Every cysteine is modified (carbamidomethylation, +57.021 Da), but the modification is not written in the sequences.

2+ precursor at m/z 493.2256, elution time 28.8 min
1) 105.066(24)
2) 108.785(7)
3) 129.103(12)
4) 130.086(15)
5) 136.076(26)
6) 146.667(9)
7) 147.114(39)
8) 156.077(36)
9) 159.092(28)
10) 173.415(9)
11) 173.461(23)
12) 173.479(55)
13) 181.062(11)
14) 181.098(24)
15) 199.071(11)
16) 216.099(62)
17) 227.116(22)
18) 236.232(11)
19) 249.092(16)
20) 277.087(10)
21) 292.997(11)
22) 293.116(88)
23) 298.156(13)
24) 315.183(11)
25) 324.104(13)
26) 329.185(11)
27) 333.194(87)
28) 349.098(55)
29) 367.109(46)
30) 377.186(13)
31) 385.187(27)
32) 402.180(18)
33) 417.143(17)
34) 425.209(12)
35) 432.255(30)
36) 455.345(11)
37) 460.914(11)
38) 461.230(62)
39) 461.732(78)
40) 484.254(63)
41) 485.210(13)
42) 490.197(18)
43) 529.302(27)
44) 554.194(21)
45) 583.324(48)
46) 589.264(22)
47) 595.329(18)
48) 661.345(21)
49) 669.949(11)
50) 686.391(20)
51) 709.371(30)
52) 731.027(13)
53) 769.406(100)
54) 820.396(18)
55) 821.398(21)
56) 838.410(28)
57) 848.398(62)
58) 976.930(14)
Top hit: M[Oxidation]ENYVWK (99%)
Molecular formula: C45H64N10O13S; Cleavages seen: 6 of 6; Measured neutral mass: 984.437 Da; Order taken from the database: none
Ions assigned: y2 at 333.19; parent-CH4SO^2 at 461.23; y1 at 147.11; y5 at 709.37; immonium W at 159.09; y6 at 838.41; immonium Y at 136.08; b5-CH4SO at 589.26; b4 at 554.19; y4 at 595.33; y6-H2O at 820.40; b4-CH4SO at 490.20; a2 at 249.09; y1-NH3 at 130.09; internal NYV at 377.19; y1-H2O at 129.10; y2-H2O at 315.18; b2 at 277.09

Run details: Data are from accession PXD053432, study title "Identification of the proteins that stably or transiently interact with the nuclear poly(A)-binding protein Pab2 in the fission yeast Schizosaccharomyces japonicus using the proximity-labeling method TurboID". Organism: Schizosaccharomyces japonicus. Experimental condition: material: vegetative cells; genotype: parental strain (untagged); treatment: no bait (parental control); extract: streptavidin enrichment of biotinylated proteins. The digest was prepared with trypsin. Run on Orbitrap Fusion, fragmented with HCD.